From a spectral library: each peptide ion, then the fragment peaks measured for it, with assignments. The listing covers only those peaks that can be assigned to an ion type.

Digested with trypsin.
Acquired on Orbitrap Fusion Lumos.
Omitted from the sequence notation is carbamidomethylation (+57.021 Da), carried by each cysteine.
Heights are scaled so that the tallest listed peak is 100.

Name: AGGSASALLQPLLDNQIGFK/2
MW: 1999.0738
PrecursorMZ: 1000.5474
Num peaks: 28
183.15 7 PL-CO internal
211.14 10 PL internal
216.10 6 GSA internal
255.11 7 b4-H2O
294.18 7 y2
299.17 6 QIG internal
326.15 7 b5-H2O
351.20 21 y3
413.18 9 b6-H2O
439.26 8 PLLD internal
464.29 15 y4
471.22 9 LDNQ internal
484.22 18 b7-H2O
502.23 12 b7
553.30 7 PLLDN internal
592.35 7 y5
597.30 15 b8-H2O
615.32 15 b8
681.36 22 PLLDNQ internal
706.39 26 y6
710.39 8 b9-H2O
821.41 15 y7
934.50 13 y8
1127.61 12 y10-NH3
1144.64 100 y10
1254.70 10 y11-H2O
1255.67 29 y11-NH3
1385.77 20 y12
Probability: 0.99

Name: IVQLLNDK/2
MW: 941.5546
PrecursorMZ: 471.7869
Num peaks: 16
101.07 21 Q immonium
129.10 58 y1-H2O
130.09 16 y1-NH3
147.11 33 y1
185.16 100 a2
213.16 28 b2
262.14 18 y2
341.22 11 b3
356.70 19 y6-H2O++
359.16 16 y3-NH3
376.18 35 y3
489.27 42 y4
602.35 42 y5
712.40 27 y6-H2O
713.39 58 y6-NH3
730.41 44 y6
Probability: 0.99

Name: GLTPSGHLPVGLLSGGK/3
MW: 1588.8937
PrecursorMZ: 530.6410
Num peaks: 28
143.12 48 a2
147.11 19 y1
157.10 12 VG internal
169.13 17 PV-CO internal
171.11 42 b2
173.13 10 LS-CO internal
185.09 9 PS internal
187.11 7 y2-NH3
197.13 9 PV internal
201.12 12 LS internal
215.14 30 LT internal
261.16 12 y3
272.16 12 b3
282.12 8 SGH internal
348.19 20 y4
367.23 7 LPVG internal
379.17 18 PSGH internal
414.25 27 y9++
461.27 13 y5
492.26 36 PSGHL internal
611.35 9 y13++
631.38 40 y7
632.31 17 b7-H2O
659.88 26 y14++
710.40 17 y15++
730.45 19 y8
827.50 100 y9
940.58 19 y10
Probability: 0.99

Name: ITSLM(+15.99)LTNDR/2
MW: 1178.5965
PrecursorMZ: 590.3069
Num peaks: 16
175.12 78 y1
187.14 57 a2
197.13 37 b2-H2O
215.14 63 b2
284.16 41 b3-H2O
383.19 20 y6++
404.19 17 y3
505.24 40 y4
618.32 66 y5
701.36 46 y6-CH4SO
765.36 78 y6
878.44 28 y7
901.48 100 y8-CH4SO
965.47 58 y8
1002.52 30 y9-CH4SO
1066.51 45 y9
Probability: 0.99

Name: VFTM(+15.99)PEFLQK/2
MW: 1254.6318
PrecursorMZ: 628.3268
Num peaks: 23
120.08 73 F immonium
129.10 40 y1-H2O
130.09 10 y1-NH3
147.11 28 y1
209.09 12 PE-H2O internal
219.15 50 a2
221.13 10 FT-CO internal
227.10 10 PE internal
247.14 51 b2
249.12 7 FT internal
258.15 8 y2-NH3
275.17 8 y2
330.18 8 b3-H2O
348.19 8 b3
374.17 13 PEF internal
535.33 14 y4
615.31 9 PEFLQ internal
743.42 8 y6-H2O
761.42 100 y6
844.46 9 y7-CH4SO
908.45 16 y7
945.50 21 y8-CH4SO
1009.50 21 y8
Probability: 0.99

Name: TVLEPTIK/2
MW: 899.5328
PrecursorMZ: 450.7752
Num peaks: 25
102.06 5 E immonium
129.10 19 y1-H2O
130.09 9 y1-NH3
147.11 15 y1
171.11 3 PT-CO internal
173.13 100 a2
181.10 7 PT-H2O internal
183.11 2 b2-H2O
185.17 5 VL-CO internal
187.14 6 TI-CO internal
197.13 3 TI-H2O internal
199.11 10 PT internal
201.12 18 b2
213.16 2 VL internal
215.14 6 TI internal
243.13 5 LE internal
260.20 11 y2
294.18 8 PTI-H2O internal
312.19 4 PTI internal
361.25 8 y3
440.29 7 y4-H2O
458.30 43 y4
569.33 6 y5-H2O
587.34 9 y5
700.43 26 y6
Probability: 0.99